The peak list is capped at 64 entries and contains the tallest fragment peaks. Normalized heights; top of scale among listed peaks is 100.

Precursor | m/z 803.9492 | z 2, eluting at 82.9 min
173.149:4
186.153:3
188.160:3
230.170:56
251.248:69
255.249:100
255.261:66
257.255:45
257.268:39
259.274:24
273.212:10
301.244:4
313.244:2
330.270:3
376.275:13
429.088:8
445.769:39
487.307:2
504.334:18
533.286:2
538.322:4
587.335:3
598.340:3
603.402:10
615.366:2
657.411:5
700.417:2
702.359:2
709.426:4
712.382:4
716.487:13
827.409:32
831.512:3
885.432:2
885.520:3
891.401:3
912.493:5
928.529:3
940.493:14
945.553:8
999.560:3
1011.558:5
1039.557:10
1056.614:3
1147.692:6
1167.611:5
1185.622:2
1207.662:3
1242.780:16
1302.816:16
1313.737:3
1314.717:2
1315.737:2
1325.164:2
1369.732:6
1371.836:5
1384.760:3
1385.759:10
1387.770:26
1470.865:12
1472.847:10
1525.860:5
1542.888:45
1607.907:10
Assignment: [Acetyl]-M[Oxidation]DK[TMT6plex]NDLVQK[TMT6plex] (0.90)
Modified residues: acetylation on the N-terminus, oxidation on M1, a TMT 6/10/11-plex tag on K3 and a TMT 6/10/11-plex tag on K9; Chemical formula: C63[13C]8H121N15[15N]2O22S; Theoretical neutral mass: 1605.8802 Da; Mass error: +2.3 ppm; Explained intensity: 25%; Bonds covered: 8 of 8; Precursor neutral mass: 1605.884 Da
Fragment assignments:
* 376.275 = y1
* 504.334 = y2
* 603.402 = y3
* 716.487 = y4
* 831.512 = y5
* 945.553 = y6
* 1302.816 = y7
* 709.426 = y8++
* 891.401 = b5
* 487.307 = y2-NH3
* 928.529 = y6-NH3
* 700.417 = y8-H2O++
* 598.340 = b3-CH4SO
* 712.382 = b4-CH4SO
* 827.409 = b5-CH4SO
* 940.493 = b6-CH4SO
* 1039.557 = b7-CH4SO
* 230.170 = intact tag

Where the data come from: In terms of species, the sample is from Cyprinodon variegatus. Sample conditions: run type: fraction series; material: liver; sex: male; TMT mix: 5 ethinyl estradiol 100 ng/L pools and 5 solvent control (DMSO) pools; time: 7 days exposure. Enzyme: trypsin. The measurements were made on LTQ Orbitrap Elite.